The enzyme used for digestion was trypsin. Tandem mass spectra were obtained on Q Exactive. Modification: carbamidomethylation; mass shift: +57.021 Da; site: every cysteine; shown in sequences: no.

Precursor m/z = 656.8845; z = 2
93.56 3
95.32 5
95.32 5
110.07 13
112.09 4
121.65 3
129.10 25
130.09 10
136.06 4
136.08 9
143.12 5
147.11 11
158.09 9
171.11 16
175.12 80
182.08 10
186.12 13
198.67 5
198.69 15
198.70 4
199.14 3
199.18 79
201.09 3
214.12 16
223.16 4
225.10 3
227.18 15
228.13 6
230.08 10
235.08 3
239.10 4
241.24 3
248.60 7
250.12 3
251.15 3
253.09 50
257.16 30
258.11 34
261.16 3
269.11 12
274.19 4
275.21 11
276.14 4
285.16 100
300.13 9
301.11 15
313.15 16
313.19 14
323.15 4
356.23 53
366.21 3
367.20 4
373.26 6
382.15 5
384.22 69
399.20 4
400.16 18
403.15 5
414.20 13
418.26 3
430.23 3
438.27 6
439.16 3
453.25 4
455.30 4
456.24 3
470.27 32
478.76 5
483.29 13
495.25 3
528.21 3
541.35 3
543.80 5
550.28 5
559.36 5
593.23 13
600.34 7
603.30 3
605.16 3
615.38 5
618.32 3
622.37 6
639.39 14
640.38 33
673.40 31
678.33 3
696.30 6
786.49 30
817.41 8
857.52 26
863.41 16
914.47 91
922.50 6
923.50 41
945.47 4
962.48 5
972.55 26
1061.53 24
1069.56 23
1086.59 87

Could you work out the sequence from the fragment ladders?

Neutral precursor mass: 1311.754 Da, from m/z 656.8845 at charge 2+.

Starting from water plus a proton (19.018), the y series reads from the C-terminus:
y1 147.11: +128.09 = K
y2 275.21: +128.10 = K
y? 559.36: +284.15 = tentatively Q + R, order unknown
y? 673.40: +114.04 = N
y? 786.49: +113.09 = L/I
y? 857.52: +71.03 = A
y? 972.55: +115.03 = D
y? 1086.59: +114.04 = N
The whole peptide (MH+) lies 226.17 above the last y ion, matching possibly L/I + L/I

b ions, from the N-terminus, starting at a proton (1.007):
b2 227.18: +226.17 = possibly L/I + L/I
b4 456.24: +229.06 = tentatively D + N, order unknown

What the steps support is [226.17]NDALN[284.15]KK; they leave the rest open. Mass does not tell L from I, so L stands for either.

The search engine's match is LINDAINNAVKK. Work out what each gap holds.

Gap 226.17 -> LI (226.168)
Gap 284.15 -> NAV (284.148)
The whole peptide comes to 1311.751 Da, against 1311.754 measured.

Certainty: secure, 99%
Labelled peaks:
y1 147.11
y2 275.21
y5 559.36
y6 673.40
y7 786.49
y8 857.52
y9 972.55
y10 1086.59
y10²⁺ 543.80
y11²⁺ 600.34
b2 227.18
b4 456.24
y1-H2O 129.10
y1-NH3 130.09
y10-NH3 1069.56
a2 199.18
int NAV 285.16
int NNA 300.13
int NDA 301.11
int NNAV 399.20
int INDA 414.20